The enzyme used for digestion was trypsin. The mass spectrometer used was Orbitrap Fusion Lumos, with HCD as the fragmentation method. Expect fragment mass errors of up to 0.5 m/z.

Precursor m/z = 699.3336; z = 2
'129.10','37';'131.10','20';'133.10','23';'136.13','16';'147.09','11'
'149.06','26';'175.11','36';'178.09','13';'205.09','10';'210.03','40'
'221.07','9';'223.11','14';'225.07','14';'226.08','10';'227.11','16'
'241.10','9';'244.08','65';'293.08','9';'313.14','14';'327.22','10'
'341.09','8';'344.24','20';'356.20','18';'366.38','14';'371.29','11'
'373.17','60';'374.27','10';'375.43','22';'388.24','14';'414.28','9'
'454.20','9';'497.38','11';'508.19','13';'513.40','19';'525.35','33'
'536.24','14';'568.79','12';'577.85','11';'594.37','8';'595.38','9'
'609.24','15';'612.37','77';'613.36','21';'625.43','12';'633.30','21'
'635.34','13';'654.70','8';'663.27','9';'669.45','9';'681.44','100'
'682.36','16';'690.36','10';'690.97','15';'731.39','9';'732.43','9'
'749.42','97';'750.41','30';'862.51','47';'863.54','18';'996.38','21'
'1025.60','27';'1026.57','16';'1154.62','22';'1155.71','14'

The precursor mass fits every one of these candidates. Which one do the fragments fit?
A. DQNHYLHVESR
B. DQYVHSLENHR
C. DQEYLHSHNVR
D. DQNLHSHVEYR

Option: C; peptide: DQEYLHSHNVR. b and y ions with a match: 6 for A, 5 for B, 14 for C and 5 for D.

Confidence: 99%
Fragment assignments:
ion	m/z
y6	749.42
y5	612.37
b2	244.08
b3	373.17
y7	862.51
y1	175.11
y4	525.35
y6 13C	750.41
y8	1025.60
y9	1154.62
y6^2+	375.43
y5 13C	613.36
y8^2+	513.40
b3-17	356.20
y7 13C	863.54
immonium Y	136.13
y8 13C	1026.57
b2-17	227.11
y3	388.24
y9 13C	1155.71
b4	536.24
y9^2+	577.85
y3-17	371.29
prec-18^2+	690.36
b3 13C	374.27
y6-18	731.39
y6-17	732.43
y5-17	595.38
y5-18	594.37